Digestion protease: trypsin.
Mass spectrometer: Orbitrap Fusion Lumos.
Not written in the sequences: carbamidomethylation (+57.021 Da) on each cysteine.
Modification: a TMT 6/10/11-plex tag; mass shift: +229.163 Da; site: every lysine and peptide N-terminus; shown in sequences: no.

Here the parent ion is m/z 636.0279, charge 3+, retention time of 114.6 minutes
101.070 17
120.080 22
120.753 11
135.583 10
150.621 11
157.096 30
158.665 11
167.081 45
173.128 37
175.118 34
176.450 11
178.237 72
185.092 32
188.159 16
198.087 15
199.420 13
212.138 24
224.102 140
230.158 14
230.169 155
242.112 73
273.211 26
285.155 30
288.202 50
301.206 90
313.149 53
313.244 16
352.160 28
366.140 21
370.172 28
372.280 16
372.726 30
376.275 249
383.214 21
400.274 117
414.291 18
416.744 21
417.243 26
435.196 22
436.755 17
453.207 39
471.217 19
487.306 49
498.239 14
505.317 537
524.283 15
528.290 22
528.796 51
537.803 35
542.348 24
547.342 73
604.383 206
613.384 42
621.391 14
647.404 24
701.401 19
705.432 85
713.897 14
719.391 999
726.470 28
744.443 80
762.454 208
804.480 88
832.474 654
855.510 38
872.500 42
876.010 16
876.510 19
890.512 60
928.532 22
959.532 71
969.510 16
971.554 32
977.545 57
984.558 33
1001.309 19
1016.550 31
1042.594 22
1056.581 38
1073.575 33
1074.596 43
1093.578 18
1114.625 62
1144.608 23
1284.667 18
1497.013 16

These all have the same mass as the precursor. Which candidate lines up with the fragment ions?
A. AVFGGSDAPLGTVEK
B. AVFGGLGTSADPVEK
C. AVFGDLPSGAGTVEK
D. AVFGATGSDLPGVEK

The answer is C.

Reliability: 0.99
Matched peaks: 120.080 is imm(F), 157.096 is int PS-CO, 167.081 is int PS-H2O, 185.092 is int PS, 224.102 is int PSG-H2O, 230.169 is cleaved tag, 242.112 is int PSG, 273.211 is a1, 301.206 is b1, 313.149 is int PSGA, 370.172 is int PSGAG, 372.280 is a2, 372.726 is y5-H2O(2+), 376.275 is y1, 400.274 is b2, 436.755 is y7-H2O(2+), 471.217 is int PSGAGT, 487.306 is y2-H2O, 505.317 is y2, 528.796 is y9-H2O(2+), 537.803 is y9(2+), 547.342 is b3, 604.383 is y3, 705.432 is y4, 719.391 is b5, 744.443 is y5-H2O, 762.454 is y5, 804.480 is a6, 832.474 is b6, 872.500 is y7-H2O, 890.512 is y7, 959.532 is y8-H2O, 977.545 is y8, 1016.550 is b8, 1056.581 is y9-H2O, 1073.575 is b9, 1074.596 is y9, 1144.608 is b10, 1284.667 is b12-H2O